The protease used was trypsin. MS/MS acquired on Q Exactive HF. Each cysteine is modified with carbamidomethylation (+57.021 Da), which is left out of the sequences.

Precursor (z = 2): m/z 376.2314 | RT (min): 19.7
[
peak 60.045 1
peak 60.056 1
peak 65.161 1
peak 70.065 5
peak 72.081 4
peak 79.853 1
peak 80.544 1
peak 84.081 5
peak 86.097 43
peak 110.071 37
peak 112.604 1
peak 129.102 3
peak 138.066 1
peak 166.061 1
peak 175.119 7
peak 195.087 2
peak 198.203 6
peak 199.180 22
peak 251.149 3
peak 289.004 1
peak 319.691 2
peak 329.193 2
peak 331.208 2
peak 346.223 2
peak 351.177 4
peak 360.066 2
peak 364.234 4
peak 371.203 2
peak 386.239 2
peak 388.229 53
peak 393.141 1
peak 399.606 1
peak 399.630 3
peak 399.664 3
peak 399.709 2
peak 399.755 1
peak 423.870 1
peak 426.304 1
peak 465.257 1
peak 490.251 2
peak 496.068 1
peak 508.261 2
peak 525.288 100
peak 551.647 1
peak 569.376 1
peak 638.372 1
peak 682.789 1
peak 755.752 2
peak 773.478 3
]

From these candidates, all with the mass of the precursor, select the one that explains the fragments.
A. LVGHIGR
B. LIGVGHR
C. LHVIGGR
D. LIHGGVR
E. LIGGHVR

Candidate D. Matched b and y fragment ions: 3 for A, 4 for B, 4 for C, 7 for D and 4 for E.

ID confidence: 99%
Peak assignments: imm V (72.081), imm L/I (86.097), imm H (110.071), y(1) (175.119), internal-HG (195.087), a(2) (199.180), internal-IH (251.149), y(6)(2+) (319.691), y(3) (331.208), b(3)-18 (346.223), internal-HGGV (351.177), b(3) (364.234), y(4)-17 (371.203), y(4) (388.229), y(5)-17 (508.261), y(5) (525.288), y(6) (638.372)